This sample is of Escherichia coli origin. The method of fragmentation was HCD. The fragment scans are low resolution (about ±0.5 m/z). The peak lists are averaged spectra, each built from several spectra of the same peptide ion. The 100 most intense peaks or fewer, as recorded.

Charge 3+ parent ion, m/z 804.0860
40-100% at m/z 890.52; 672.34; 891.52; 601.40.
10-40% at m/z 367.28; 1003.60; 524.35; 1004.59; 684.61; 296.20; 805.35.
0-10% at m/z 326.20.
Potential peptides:
  Q[Gln->pyro-Glu]ALVEQMQPGSAALIFAAPEVTR - probable
Monoisotopic mass: 2409.2362 Da
Bond coverage: 7 of 22
Order not shown by the fragments: Q1-L3, V4-E5, M7-L14, F16-A17, P19-R23
Identified fragments:
296.20  b3
326.20  b6(2+)
367.28  a4
524.35  b5
601.40  y5
672.34  y6
890.52  y8
891.52  y8 iso1
1003.60  y9
1004.59  y9 iso1